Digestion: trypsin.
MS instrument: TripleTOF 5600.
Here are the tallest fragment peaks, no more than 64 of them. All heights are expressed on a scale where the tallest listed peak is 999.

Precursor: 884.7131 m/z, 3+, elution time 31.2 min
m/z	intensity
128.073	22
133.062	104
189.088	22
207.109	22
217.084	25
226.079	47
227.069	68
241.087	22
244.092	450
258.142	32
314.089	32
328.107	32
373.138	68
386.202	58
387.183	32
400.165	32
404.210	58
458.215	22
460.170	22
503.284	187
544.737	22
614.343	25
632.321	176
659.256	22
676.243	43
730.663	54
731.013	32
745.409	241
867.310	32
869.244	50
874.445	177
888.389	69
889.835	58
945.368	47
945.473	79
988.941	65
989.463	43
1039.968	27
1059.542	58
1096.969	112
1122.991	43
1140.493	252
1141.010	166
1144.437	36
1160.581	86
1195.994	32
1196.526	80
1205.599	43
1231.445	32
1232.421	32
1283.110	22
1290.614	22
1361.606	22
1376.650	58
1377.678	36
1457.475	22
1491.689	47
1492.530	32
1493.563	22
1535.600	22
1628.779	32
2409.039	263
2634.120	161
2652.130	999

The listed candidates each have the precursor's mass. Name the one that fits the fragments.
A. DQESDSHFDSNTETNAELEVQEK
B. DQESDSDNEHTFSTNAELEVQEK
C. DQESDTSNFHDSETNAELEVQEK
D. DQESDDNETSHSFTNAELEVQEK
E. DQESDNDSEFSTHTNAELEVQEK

It's C: DQESDTSNFHDSETNAELEVQEK.

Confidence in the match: 99%
What each peak is: 189.088: int TS; 226.079: b2-H2O; 227.069: b2-NH3; 244.092: b2; 258.142: y2-H2O; 373.138: b3; 386.202: y3-H2O; 387.183: y3-NH3; 404.210: y3; 460.170: b4; 503.284: y4; 632.321: y5; 676.243: b6; 745.409: y6; 874.445: y7; 889.835: b16++; 945.368: b17-H2O++; 945.473: y8; 988.941: y17++; 1059.542: y9; 1096.969: y19++; 1140.493: y20++; 1144.437: b10-NH3; 1160.581: y10; 1195.994: y21-H2O++; 1196.526: y21-NH3++; 1376.650: y12; 1491.689: y13; 1492.530: b13; 2409.039: y21